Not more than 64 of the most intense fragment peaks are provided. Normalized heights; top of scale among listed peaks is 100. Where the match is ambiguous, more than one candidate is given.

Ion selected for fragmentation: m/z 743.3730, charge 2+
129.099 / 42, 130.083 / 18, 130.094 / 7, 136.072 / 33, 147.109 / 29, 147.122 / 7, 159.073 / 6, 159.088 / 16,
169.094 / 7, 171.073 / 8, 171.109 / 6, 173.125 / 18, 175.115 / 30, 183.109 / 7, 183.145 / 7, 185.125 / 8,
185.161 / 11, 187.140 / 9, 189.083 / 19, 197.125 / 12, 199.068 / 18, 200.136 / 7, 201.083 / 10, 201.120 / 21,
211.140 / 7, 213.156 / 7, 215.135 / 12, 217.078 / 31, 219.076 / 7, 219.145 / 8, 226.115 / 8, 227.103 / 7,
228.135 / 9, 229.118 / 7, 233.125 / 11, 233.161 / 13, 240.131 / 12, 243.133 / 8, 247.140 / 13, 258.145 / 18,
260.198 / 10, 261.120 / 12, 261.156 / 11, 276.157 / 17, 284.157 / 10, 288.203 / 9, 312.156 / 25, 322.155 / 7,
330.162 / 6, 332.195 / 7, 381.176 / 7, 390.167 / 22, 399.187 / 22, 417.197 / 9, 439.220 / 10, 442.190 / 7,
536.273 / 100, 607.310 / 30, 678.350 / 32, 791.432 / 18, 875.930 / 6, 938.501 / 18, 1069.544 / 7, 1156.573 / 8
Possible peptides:
1) DTLSMFIAAPYEK	99%
Mods: none
Elemental formula: C68H104N14O21S
Monoisotopic mass: 1484.7221 Da
Backbone bonds with an ion: 9 of 12
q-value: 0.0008
Observed mass: 1484.731 Da
Residues whose order the peaks leave open: D1-L3, E12-K13
Identified fragments: 258.145 [y2-H2O+], 276.157 [y2+], 312.156 [b3-H2O+], 330.162 [b3+], 390.167 [internal-PYE], 399.187 [b4-H2O+], 417.197 [b4+], 439.220 [y3+], 536.273 [y4+], 607.310 [y5+], 678.350 [y6+], 791.432 [y7+], 938.501 [y8+], 1069.544 [y9+], 1156.573 [y10+]

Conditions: Sample species: Homo sapiens. Recorded for this sample: strain: Panc-1; material: pancreatic ductal adenocarcinoma cells; treatment: pull-down with bait Flag-PAI-1; extract: anti-Flag immunoprecipitate. The digesting enzyme was trypsin. Tandem mass spectra were obtained on Q Exactive Plus by means of HCD fragmentation.